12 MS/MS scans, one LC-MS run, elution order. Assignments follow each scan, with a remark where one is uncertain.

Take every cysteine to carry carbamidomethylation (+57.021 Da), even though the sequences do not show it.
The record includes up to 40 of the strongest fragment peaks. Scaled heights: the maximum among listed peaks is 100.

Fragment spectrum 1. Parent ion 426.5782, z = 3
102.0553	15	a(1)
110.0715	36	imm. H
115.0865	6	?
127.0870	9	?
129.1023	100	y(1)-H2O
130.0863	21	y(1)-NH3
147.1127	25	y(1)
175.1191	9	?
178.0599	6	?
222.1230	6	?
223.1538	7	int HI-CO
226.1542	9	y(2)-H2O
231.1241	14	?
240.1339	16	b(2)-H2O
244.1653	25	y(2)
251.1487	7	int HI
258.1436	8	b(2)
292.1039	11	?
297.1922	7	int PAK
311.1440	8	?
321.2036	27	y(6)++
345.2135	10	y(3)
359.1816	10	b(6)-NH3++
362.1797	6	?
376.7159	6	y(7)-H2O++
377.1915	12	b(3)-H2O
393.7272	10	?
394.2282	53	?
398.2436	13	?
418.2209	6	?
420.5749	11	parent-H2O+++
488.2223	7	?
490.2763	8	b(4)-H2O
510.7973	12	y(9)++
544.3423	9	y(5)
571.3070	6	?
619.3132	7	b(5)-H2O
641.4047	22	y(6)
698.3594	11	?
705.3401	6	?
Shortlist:
- EKHIEPAKTPK | 99%

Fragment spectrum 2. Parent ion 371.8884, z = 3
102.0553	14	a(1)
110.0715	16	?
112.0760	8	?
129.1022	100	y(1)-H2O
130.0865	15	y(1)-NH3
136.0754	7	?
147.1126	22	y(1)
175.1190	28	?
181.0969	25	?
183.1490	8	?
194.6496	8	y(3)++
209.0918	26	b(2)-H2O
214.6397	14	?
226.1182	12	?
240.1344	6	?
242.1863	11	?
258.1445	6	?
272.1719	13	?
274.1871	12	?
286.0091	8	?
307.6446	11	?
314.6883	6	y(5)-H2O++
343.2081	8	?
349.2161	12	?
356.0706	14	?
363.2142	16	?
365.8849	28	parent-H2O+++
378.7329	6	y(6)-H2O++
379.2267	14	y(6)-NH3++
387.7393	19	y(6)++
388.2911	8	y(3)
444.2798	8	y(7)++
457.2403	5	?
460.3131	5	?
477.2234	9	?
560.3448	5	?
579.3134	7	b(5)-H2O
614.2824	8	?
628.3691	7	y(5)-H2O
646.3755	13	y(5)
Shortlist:
- EPIKEELKK | 99%

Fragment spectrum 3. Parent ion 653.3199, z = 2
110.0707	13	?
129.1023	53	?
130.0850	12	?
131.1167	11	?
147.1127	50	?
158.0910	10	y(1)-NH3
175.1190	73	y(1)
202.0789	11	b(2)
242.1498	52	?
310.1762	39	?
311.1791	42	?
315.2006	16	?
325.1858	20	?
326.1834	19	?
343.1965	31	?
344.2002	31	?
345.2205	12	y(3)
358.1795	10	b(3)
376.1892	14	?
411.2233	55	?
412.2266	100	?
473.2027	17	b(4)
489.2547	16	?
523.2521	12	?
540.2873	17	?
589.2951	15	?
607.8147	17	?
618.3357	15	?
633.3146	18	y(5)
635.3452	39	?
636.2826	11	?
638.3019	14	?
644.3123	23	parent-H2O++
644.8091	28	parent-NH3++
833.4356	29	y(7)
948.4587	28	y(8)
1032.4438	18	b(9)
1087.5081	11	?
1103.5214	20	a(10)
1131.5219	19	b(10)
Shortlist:
- SNRDSLCQAVR | 99%

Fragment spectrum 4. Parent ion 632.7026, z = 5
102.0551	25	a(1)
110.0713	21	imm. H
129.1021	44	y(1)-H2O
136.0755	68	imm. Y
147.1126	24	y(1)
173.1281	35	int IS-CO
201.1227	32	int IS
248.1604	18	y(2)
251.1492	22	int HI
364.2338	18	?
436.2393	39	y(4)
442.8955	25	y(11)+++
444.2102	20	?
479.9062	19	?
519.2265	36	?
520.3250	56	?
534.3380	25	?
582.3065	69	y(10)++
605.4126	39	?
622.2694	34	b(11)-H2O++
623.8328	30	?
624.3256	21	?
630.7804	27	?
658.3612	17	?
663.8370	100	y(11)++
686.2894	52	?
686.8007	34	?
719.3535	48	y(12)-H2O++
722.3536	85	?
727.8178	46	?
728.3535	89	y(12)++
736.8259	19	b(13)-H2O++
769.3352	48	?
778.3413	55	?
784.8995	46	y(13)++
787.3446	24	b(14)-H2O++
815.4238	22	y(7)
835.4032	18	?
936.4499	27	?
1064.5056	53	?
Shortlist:
- EPTHVEESHSQQTTLEYGYKEHISTTK | 90%

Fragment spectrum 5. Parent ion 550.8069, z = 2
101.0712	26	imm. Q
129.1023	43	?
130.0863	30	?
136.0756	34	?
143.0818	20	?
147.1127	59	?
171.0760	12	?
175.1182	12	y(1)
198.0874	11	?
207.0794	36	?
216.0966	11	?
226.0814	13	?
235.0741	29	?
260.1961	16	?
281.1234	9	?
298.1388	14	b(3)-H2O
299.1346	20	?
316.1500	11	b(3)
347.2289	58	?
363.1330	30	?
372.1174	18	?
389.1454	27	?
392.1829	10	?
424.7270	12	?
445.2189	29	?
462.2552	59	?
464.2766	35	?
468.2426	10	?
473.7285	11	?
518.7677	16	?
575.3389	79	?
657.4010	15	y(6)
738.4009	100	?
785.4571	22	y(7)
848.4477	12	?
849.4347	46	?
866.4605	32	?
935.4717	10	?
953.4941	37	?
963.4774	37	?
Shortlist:
- DTVQIQAGLR | 90%

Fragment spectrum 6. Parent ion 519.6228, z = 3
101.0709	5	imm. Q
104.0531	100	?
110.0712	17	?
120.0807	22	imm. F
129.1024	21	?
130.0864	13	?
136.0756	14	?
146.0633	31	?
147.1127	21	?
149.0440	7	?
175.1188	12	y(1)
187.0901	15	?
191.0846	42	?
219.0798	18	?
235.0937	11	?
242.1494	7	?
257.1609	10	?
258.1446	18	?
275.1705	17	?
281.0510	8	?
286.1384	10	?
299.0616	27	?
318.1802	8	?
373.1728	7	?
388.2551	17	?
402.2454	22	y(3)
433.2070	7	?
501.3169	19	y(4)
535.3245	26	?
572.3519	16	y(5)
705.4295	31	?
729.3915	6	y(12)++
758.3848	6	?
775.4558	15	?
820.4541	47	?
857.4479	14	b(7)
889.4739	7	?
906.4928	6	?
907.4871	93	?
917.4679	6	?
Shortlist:
- VFRLPEDQAVINR | 90%
Probably mixed in: MSDGLFLQK, 2+, precursor 519.77. Ions: y(1) 147.1127, b(2) 219.0798, y(2) 275.1705, y(3) 388.2551, y(4) 535.3245, y(6) 705.4295, y(7) 820.4541, y(8) 907.4871

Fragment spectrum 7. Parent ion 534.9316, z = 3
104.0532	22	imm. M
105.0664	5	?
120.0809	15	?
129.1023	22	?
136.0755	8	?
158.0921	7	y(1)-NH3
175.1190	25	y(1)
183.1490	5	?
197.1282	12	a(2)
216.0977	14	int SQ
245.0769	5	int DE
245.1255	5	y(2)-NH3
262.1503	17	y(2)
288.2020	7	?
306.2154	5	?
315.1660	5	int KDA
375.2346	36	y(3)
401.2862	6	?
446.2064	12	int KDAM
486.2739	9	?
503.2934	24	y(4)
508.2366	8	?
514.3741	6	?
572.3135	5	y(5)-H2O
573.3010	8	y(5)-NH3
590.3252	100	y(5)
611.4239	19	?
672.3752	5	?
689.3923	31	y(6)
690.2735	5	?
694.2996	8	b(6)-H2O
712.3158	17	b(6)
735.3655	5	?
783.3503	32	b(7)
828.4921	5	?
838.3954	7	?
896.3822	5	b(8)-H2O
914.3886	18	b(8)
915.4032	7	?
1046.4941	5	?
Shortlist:
- (pyro)-QLDEKDAMVSQLSR | 99%
Probably mixed in: DKYTPVADTPILIR, 3+, precursor 534.63. Ions: y(2) 288.2020, y(3) 401.2862, b(4) 508.2366, y(4) 514.3741, y(5) 611.4239

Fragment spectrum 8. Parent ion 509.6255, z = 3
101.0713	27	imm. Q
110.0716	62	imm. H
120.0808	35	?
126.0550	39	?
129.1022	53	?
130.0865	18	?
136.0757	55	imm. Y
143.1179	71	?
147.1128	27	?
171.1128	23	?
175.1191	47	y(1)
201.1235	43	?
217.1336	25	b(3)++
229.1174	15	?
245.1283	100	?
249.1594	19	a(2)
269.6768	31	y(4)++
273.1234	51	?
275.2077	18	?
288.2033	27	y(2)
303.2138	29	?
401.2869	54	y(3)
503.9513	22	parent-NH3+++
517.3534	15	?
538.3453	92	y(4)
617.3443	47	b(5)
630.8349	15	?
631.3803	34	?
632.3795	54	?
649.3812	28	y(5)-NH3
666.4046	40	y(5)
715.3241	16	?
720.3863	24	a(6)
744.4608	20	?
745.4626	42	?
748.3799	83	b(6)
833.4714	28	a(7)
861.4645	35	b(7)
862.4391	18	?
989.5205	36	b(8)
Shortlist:
- YIRPSMLQHLLR | 99%

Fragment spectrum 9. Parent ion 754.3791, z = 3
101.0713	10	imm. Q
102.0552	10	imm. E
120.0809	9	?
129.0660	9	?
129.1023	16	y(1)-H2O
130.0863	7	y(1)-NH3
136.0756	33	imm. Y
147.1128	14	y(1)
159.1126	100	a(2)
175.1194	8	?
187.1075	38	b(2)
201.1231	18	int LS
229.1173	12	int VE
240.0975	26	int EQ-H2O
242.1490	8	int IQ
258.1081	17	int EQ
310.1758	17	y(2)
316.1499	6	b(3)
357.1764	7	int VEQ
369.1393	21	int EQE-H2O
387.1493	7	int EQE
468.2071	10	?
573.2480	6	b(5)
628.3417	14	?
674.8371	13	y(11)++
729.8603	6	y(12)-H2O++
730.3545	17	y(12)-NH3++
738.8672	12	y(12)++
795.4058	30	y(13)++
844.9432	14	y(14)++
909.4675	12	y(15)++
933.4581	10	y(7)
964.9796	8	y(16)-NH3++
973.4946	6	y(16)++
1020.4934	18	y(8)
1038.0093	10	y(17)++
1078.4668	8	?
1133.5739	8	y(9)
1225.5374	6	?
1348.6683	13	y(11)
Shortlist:
- SVEQEVIQSQLSHCVNLYK | 99%

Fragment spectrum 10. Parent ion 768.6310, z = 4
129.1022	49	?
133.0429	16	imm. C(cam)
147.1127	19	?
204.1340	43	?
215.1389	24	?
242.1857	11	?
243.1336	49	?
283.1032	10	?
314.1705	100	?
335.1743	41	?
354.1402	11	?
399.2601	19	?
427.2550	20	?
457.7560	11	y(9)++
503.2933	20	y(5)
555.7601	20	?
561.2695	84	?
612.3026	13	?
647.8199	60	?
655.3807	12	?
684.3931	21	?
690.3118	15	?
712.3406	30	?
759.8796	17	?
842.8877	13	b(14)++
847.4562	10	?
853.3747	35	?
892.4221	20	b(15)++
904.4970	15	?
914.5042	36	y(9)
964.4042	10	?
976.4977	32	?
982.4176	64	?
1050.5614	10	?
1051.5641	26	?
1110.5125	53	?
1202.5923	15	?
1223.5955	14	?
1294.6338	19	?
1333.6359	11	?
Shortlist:
- KAGHPFM(ox)WNEHLGYVLTCPSNLGTGLR | 60%
- anything else | 40%

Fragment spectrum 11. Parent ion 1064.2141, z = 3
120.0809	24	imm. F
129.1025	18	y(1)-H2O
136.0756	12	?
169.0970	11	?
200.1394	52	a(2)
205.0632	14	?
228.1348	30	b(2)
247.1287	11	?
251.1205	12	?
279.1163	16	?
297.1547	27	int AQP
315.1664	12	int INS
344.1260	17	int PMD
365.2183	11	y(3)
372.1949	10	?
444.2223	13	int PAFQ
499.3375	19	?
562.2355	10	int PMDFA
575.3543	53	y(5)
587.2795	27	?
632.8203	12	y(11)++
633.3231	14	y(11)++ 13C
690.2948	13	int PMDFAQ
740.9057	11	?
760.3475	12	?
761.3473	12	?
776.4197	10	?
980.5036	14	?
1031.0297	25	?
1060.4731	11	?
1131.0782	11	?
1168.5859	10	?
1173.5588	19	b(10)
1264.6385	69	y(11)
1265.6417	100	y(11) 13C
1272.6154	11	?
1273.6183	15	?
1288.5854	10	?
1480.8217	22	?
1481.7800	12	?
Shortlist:
- NIPAFQGCVWNLVINSIPMDFAQPIAFK | 60%
- anything else | 40%

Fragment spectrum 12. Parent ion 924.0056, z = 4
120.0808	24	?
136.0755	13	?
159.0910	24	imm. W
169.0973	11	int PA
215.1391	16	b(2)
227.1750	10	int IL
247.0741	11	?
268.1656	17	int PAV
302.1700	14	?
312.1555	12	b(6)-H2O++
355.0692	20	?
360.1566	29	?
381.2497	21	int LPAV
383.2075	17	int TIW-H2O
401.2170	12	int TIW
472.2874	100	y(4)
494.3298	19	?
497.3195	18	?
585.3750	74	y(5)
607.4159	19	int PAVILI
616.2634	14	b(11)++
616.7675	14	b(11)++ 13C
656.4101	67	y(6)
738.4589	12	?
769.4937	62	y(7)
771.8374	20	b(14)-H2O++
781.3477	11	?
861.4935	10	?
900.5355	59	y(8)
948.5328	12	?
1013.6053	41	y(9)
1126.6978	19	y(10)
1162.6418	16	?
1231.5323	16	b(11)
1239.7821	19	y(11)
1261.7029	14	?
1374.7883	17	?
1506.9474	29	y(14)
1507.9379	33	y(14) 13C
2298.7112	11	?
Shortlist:
- LTHTSTM(ox)DAQEVETIWTILPAVILIMIALPSLR | 90%

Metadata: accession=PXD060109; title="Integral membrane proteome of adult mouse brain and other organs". Taxonomy: Mus musculus. Experimental condition: genotype: wild type; material: skeletal muscle; extract: integral membrane fraction (carbonate-extracted); time: adult. Proteins were proteolysed with trypsin.